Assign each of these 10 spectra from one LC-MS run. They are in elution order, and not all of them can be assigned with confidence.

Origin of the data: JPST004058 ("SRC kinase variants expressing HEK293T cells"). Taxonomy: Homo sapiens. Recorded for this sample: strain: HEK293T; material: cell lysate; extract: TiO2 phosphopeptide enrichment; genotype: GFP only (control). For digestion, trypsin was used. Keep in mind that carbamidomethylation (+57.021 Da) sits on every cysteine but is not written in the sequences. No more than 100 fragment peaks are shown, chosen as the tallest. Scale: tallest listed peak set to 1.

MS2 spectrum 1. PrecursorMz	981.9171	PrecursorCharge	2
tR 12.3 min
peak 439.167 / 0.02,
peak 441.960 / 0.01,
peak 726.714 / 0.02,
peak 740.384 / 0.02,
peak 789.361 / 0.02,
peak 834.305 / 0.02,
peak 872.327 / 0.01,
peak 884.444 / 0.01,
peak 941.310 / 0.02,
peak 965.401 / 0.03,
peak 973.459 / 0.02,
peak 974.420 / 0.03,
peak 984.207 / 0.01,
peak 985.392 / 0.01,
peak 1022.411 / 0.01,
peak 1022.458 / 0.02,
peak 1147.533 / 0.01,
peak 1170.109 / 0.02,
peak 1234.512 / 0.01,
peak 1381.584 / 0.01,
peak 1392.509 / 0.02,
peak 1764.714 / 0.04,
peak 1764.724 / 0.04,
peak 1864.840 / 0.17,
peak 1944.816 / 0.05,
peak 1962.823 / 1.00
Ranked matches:
#1 TPASKS(ph)PSEGQTATTS(ph)PR (very low)
#2 TPAS(ph)KSPSEGQTATTS(ph)PR (very low)
Positional isomers that this scan does not fully resolve.
Peak identities, taking the likeliest candidate:
439.167  y3
1764.724  y16
965.401  b9
1022.411  b10
1234.512  b12-NH3
1962.823  precursor

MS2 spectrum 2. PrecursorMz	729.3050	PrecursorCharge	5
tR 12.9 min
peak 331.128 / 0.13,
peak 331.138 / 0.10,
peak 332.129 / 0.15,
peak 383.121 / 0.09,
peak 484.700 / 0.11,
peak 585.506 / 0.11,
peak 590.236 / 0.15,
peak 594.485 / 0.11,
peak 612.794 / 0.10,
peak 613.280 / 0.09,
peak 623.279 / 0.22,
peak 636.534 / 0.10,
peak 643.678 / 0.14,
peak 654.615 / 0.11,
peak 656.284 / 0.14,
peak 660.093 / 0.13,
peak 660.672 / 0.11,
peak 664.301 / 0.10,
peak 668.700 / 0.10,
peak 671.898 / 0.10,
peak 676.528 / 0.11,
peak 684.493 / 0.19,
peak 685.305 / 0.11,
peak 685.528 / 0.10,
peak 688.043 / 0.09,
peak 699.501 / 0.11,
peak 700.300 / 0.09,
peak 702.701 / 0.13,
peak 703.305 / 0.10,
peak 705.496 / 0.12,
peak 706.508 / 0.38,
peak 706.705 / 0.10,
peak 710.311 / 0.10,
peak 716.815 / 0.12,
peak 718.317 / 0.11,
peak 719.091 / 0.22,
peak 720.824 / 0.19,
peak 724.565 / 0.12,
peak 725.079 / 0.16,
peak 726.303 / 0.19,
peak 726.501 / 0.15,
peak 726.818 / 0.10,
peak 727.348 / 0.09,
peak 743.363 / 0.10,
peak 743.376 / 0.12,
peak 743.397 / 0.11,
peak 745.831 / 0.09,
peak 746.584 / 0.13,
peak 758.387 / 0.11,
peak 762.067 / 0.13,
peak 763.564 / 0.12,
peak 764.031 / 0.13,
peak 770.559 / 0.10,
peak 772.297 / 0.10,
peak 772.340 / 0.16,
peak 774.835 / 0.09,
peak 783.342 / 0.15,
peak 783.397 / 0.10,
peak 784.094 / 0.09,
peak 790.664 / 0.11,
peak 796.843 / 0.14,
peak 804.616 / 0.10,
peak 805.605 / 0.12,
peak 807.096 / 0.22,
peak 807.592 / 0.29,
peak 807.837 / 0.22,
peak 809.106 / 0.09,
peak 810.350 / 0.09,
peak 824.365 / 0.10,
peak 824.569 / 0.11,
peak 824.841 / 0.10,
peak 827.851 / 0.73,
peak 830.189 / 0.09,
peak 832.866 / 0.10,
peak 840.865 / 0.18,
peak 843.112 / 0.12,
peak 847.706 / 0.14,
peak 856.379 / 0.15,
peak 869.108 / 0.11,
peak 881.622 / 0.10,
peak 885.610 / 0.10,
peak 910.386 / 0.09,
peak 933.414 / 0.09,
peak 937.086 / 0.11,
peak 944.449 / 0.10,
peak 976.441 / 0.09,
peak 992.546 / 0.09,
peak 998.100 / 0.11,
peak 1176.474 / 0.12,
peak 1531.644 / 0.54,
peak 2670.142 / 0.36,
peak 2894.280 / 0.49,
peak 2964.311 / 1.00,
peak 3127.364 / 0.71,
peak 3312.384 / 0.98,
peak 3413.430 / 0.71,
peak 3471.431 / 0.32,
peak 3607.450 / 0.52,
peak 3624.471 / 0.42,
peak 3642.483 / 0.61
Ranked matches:
#1 DGGTSYS(ph)PQENSHNHSALHSSNSHSSNPSNNPSK (low)
#2 DGGTSY(ph)SPQENSHNHSALHSSNSHSSNPSNNPSK (very low)
#3 DGGTS(ph)YSPQENSHNHSALHSSNSHSSNPSNNPSK (very low)
Positional isomers that this scan does not fully resolve.
Peak identities, taking the likeliest candidate:
743.363  y7
944.449  y9
685.305  y13++
772.340  y15++
840.865  y16++
976.441  y19++
847.706  y24+++
2670.142  y25
933.414  y26+++
1531.644  y28++
3312.384  y30
3413.430  y31
1176.474  y33+++
331.128  b4
2964.311  y28-H3PO4
3127.364  y29-H3PO4
3642.483  precursor

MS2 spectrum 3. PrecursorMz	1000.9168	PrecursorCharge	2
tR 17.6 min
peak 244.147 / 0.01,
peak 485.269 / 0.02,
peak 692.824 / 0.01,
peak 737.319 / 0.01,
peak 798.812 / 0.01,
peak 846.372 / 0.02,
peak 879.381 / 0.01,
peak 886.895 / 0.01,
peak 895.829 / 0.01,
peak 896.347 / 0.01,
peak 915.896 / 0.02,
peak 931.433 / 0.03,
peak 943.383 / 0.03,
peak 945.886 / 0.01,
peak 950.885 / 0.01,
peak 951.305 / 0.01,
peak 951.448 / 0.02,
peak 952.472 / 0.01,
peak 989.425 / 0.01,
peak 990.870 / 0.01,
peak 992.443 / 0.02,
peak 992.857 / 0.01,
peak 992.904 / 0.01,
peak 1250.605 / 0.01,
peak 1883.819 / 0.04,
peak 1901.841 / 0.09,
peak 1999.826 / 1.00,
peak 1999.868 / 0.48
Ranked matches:
#1 LPQS(ph)SSSESSPPS(ph)PQPTK (very low)
#2 LPQSSSSESS(ph)PPS(ph)PQPTK (very low)
#3 LPQSS(ph)SSESSPPS(ph)PQPTK (very low)
#4 LPQSSS(ph)SESSPPS(ph)PQPTK (very low)
Positional isomers that this scan does not fully resolve.
Peak identities, taking the likeliest candidate:
737.319  y6
931.433  y8
896.347  b8

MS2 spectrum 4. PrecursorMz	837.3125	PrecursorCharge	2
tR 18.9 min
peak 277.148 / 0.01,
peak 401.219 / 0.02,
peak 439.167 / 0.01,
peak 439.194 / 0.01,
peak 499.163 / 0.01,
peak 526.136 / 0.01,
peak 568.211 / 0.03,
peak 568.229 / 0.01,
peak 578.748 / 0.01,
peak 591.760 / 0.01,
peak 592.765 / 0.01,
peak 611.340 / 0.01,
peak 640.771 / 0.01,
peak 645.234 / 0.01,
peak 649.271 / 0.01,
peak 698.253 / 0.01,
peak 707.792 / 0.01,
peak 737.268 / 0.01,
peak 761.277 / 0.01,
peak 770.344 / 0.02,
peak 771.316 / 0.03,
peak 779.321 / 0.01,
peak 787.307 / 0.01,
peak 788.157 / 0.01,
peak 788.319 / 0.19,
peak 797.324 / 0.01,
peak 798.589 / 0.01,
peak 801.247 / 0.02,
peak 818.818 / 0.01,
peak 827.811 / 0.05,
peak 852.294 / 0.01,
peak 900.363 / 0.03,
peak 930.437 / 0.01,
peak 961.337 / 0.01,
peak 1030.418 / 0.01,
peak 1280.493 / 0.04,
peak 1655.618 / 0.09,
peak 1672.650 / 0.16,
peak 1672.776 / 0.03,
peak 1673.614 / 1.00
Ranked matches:
#1 YDDYRDYDS(ph)PER (high)
Precursor mass error: +3.7 ppm; Residues the ladder does not order: Y1-D2, Y4-R5, D6-D8, P10-R12
Peak identities:
401.219  y3
568.211  y4
961.337  y7
1280.493  y9
698.253  y10++
591.760  y9-H3PO4++
649.271  y10-H3PO4++
788.319  precursor-H3PO4++
1673.614  precursor

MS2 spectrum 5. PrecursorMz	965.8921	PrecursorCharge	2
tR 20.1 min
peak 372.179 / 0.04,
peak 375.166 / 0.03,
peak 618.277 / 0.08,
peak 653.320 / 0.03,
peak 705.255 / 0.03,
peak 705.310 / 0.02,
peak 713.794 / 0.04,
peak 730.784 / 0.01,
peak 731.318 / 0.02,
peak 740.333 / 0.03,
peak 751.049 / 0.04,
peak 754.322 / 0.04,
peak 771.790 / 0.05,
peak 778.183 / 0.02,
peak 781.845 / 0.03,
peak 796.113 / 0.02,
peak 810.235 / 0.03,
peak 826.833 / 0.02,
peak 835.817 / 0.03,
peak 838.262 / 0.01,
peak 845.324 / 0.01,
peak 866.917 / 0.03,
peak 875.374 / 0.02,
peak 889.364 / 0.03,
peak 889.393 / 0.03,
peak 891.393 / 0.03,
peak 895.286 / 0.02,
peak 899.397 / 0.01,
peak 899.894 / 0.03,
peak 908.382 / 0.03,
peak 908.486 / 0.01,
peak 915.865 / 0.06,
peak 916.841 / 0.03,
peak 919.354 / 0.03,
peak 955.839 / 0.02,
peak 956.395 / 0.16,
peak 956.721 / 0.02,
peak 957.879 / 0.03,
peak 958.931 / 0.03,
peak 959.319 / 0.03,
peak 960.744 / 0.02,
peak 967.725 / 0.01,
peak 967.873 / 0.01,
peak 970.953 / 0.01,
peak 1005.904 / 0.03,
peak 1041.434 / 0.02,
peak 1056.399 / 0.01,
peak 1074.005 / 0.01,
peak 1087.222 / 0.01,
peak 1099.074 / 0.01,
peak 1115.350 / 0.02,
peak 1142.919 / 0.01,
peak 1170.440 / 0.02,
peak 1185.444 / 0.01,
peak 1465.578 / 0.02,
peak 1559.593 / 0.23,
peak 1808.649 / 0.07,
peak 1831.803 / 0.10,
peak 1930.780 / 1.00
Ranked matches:
#1 EIEPNYES(ph)PSSNNQDK (high)
Precursor mass error: +3.5 ppm; Residues the ladder does not order: E1-E3, P4-Y6, P9-S10, N12-K16
Peak identities:
618.277  y5
705.310  y6
889.393  y8
1056.399  y9
1185.444  y10
1559.593  y13
372.179  b3
875.374  b7
731.318  y13-H3PO4++
771.790  y13-NH3++
835.817  y14-H2O++
1041.434  b9-H3PO4

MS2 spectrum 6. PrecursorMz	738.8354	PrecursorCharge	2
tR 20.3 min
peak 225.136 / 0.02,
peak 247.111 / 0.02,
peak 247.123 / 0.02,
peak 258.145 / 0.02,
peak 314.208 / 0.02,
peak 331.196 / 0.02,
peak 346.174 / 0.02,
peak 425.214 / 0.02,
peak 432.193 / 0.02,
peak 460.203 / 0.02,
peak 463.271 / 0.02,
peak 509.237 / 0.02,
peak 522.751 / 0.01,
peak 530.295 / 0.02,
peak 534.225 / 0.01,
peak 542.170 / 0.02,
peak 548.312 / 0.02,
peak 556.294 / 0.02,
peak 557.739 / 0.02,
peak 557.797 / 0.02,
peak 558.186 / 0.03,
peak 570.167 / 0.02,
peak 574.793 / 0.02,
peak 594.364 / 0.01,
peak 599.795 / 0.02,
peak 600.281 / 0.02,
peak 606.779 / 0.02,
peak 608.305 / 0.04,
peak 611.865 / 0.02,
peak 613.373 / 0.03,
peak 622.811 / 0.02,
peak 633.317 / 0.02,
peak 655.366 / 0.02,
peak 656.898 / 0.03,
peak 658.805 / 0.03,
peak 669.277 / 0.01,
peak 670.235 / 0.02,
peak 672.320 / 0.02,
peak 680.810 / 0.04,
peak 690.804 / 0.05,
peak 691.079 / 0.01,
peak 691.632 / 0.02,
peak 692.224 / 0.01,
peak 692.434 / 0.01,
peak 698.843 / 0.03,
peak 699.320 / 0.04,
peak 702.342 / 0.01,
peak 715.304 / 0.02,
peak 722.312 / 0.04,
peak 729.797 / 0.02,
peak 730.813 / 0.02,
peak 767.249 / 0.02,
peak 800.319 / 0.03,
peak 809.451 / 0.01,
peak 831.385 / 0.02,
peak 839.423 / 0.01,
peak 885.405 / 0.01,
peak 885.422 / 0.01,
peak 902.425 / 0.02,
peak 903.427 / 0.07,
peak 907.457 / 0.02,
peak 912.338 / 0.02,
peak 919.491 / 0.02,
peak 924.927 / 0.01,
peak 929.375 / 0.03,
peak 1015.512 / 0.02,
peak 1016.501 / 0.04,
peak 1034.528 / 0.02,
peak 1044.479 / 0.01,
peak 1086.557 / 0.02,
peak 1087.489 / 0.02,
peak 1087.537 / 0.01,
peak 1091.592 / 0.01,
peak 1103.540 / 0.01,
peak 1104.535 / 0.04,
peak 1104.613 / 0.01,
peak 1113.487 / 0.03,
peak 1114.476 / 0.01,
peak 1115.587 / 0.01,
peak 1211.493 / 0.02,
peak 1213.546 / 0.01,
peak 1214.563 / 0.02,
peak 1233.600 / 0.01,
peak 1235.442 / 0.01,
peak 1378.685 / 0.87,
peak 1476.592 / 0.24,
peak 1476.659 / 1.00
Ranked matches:
#1 YTVLAENKS(ph)DEK (high)
Precursor mass error: +1.2 ppm; Residues the ladder does not order: Y1-T2, L4-A5, N7-K8, S9-K12
Peak identities:
558.186  y4
800.319  y6
929.375  y7
1113.487  y9
606.779  y10++
548.312  b5
919.491  b8
258.145  y2-H2O
460.203  y4-H3PO4
702.342  y6-H3PO4
831.385  y7-H3PO4
912.338  y7-NH3
902.425  y8-H3PO4
1015.512  y9-H3PO4
557.797  y10-H3PO4++
608.305  y11-H3PO4++
247.111  b2-H2O
346.174  b3-H2O
530.295  b5-H2O
1103.540  b10-H3PO4
1476.659  precursor

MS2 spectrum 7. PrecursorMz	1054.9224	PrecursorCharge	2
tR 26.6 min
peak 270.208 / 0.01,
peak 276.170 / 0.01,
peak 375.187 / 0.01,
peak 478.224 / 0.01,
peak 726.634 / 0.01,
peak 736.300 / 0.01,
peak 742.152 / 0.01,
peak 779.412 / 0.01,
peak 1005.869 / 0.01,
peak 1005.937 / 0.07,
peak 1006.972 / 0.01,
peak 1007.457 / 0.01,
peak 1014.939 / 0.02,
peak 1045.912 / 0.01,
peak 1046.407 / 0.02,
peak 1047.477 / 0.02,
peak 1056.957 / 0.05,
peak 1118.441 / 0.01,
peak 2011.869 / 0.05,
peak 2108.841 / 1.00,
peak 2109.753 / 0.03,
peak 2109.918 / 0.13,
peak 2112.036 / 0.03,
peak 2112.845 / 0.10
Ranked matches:
#1 LRPIS(ph)DDS(ph)ESIEESDTR (low)
#2 LRPIS(ph)DDSES(ph)IEESDTR (low)
#3 LRPISDDS(ph)ES(ph)IEESDTR (very low)
Positional isomers that this scan does not fully resolve.
Peak identities, taking the likeliest candidate:
276.170  y2
478.224  y4
736.300  y6
1047.477  y9-H2O
779.412  b7-H3PO4
1005.937  precursor-H3PO4++
1045.912  precursor-H2O++
1046.407  precursor-NH3++
2108.841  precursor

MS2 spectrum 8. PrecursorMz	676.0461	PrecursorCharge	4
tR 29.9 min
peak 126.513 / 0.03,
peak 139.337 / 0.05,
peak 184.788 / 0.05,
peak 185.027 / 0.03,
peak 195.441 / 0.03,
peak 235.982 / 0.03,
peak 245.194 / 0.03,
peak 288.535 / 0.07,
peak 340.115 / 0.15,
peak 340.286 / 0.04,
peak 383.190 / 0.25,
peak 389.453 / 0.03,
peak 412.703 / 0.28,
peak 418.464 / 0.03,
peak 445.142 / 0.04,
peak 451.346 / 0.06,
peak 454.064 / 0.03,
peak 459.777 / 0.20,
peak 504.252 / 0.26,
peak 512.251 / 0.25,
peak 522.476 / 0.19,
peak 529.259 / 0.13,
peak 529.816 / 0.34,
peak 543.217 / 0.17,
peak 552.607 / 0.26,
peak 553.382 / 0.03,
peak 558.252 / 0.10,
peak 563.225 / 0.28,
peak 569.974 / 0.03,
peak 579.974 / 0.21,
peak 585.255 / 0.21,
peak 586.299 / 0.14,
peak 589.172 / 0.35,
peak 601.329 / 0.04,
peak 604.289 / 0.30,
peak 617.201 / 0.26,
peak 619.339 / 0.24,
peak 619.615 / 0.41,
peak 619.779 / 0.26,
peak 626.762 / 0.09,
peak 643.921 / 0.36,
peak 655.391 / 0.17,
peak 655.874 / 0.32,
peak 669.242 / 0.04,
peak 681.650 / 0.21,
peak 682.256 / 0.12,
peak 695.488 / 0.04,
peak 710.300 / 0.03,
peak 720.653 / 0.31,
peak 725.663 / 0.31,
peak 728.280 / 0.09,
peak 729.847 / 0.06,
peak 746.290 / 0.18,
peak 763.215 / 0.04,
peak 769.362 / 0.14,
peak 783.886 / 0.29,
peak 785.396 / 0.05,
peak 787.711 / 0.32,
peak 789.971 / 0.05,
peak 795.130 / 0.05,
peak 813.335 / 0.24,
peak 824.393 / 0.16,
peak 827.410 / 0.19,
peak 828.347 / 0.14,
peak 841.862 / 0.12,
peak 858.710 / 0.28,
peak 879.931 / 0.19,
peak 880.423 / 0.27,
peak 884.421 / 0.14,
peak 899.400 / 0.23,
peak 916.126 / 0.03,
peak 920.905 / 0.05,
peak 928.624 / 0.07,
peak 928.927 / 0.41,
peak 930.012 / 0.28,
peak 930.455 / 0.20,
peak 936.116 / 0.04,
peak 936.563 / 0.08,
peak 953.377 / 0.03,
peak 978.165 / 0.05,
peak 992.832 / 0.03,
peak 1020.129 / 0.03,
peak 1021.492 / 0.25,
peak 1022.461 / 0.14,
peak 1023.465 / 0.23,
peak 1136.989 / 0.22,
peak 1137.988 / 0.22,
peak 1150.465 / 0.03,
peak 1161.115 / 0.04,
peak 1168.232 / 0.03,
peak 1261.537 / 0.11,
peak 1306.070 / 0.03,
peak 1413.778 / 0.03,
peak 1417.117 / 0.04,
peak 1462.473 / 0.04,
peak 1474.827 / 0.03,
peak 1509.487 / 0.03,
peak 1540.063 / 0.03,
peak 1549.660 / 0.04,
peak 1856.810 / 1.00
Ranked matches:
#1 EDALDDSVSSSSVHAS(ph)PLASS(ph)PVRK (low)
#2 EDALDDSVSSSSVHAS(ph)PLAS(ph)SPVRK (very low)
#3 EDALDDSVSSSS(ph)VHASPLASS(ph)PVRK (very low)
Positional isomers that this scan does not fully resolve.
Peak identities, taking the likeliest candidate:
824.393  y7
412.703  y7++
1856.810  y17
928.927  y17++
619.615  y17+++
681.650  y19+++
1136.989  y21++
746.290  b7
1150.465  b22++
655.391  y6-H3PO4
936.563  y9-H3PO4
879.931  y17-H3PO4++
728.280  b7-H2O

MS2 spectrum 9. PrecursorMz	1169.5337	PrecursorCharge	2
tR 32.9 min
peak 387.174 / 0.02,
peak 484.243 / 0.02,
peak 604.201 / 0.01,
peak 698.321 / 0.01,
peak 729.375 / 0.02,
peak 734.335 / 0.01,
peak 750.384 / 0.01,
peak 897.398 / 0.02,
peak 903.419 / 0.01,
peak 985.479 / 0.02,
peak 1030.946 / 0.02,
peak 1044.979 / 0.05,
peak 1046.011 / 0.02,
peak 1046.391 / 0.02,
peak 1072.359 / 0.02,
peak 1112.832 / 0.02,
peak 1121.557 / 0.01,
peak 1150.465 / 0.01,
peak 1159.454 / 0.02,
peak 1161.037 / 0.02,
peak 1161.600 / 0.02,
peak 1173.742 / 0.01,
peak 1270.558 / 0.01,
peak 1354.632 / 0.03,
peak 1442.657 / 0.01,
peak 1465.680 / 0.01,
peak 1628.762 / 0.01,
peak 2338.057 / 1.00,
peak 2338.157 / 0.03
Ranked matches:
#1 YSPTSPTYSPTSPVYTPTS(ph)PK (low)
#2 YSPTSPTYSPTSPVYT(ph)PTSPK (very low)
#3 YSPTSPTYSPTSPVYTPT(ph)SPK (very low)
Positional isomers that this scan does not fully resolve.
Peak identities, taking the likeliest candidate:
1354.632  y12
734.335  b7
897.398  b8
1465.680  b14
1628.762  b15
2338.057  precursor

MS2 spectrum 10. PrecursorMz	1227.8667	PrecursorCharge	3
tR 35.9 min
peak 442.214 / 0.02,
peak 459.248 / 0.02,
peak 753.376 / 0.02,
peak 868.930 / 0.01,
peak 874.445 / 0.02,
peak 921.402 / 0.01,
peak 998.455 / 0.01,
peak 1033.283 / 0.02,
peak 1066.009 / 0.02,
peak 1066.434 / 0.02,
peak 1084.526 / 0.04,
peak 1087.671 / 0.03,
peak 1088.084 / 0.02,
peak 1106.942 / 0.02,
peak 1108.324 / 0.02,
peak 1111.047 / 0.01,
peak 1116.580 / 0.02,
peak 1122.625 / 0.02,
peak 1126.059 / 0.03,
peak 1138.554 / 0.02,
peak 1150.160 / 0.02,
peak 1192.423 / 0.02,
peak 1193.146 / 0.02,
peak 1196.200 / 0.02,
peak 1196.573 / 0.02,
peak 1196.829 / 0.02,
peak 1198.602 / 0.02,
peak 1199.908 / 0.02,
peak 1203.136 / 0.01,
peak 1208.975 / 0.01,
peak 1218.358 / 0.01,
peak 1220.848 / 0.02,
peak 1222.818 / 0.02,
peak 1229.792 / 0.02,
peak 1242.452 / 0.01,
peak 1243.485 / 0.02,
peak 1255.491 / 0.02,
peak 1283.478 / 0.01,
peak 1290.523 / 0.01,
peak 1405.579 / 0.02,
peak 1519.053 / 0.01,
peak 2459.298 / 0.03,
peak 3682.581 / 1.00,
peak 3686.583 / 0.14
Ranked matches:
#1 YTLENKEEGS(ph)LSDTEADAVS(ph)GQLPDPTTNPSAGK (very low)
#2 YTLENKEEGSLS(ph)DTEADAVS(ph)GQLPDPTTNPSAGK (very low)
#3 YT(ph)LENKEEGSLSDTEADAVS(ph)GQLPDPTTNPSAGK (very low)
Positional isomers that this scan does not fully resolve.
Peak identities, taking the likeliest candidate:
459.248  y5
1084.526  y11
1405.579  b25++
868.930  y18-H3PO4++
1290.523  b23-H2O++